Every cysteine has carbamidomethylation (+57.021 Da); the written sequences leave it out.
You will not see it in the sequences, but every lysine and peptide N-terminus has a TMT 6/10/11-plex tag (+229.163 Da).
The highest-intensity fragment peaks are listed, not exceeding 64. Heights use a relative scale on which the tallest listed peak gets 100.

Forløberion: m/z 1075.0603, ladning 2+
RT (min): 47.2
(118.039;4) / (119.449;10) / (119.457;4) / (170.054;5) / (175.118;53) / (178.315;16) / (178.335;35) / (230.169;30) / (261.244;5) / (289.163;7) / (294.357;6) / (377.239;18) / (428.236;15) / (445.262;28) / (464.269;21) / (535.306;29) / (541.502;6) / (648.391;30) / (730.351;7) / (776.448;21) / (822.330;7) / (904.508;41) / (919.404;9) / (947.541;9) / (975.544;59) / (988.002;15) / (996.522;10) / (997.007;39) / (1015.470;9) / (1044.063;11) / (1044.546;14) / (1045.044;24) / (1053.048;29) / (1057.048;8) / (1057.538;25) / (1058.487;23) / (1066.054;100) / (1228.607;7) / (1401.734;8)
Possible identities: {"FSALQQAVPTESTDNRR": "99%"}
PTMs: only the fixed ones | Calculated mass: 2148.1126 Da | Error: -3.1 ppm | Share of listed intensity explained: 62% | Bonds covered: 9 of 16 | Precursor neutral mass: 2148.106 Da
What each peak is: y(1) (175.118) | whole tag (230.169) | b(1) (377.239) | y(3)-NH3 (428.236) | y(3) (445.262) | b(2) (464.269) | b(3) (535.306) | b(4) (648.391) | y(6)-H2O (730.351) | b(5) (776.448) | b(6) (904.508) | b(7) (975.544) | b(16)²⁺ (988.002) | y(9)-NH3 (1058.487) | p-H2O²⁺ (1066.054)

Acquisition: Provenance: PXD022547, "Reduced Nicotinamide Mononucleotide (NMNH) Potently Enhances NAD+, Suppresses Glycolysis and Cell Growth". Taxon: Homo sapiens. The sample: material: cultured cells. Enzyme used for proteolysis: trypsin. Fragment spectra were generated by HCD and measured on Orbitrap Fusion Lumos.